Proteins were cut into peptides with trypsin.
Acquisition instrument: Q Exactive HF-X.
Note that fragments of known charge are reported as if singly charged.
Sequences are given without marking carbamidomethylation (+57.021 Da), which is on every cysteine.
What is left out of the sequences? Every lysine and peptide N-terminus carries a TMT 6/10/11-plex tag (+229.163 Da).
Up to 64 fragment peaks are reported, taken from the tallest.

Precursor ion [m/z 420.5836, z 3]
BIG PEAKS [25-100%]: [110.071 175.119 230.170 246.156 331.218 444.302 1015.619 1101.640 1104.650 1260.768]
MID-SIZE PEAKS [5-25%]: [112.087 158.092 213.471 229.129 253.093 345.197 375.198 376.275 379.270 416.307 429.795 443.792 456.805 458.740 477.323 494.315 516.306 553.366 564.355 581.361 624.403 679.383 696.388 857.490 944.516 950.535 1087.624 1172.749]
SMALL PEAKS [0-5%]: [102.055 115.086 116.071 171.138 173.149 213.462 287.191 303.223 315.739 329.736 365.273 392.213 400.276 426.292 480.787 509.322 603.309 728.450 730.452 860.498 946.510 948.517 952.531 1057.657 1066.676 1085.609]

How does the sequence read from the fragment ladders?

The neutral mass calculated from the precursor m/z 420.5836 and charge 3+ is 1258.729 Da.

The y ions, taken from the C-terminus, build up from water plus a proton (19.018):
y1 376.275: +357.257 = K(+229.16)
y2 477.323: +101.048 = T
y3 564.355: +87.032 = S
y4 679.383: +115.028 = D
How far from the last y ion to MH+? 580.35 = a gap, left open

b series, N-terminal residue first, counted from a proton (1.007):
b1 331.218: +330.211 = T with the terminal +229.16
b2 444.302: +113.084 = L/I
b3 581.361: +137.059 = H
b4 696.388: +115.027 = D
Step from the final b ion to the whole peptide (MH+ - H2O): 545.34 = a gap, left open

The peptide TIHDSTK is the match, with a theoretical mass of 1258.729 Da. Caveat: nothing in these steps tells L from I.

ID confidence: 99%
Peaks accounted for:
110.071: H immonium
444.302: b2
230.170: cleaved tag
331.218: b1
564.355: y3
581.361: b3
376.275: y1
696.388: b4
477.323: y2
679.383: y4
416.307: a2
553.366: a3
303.223: a1
426.292: b2-18
392.213: b5(2+)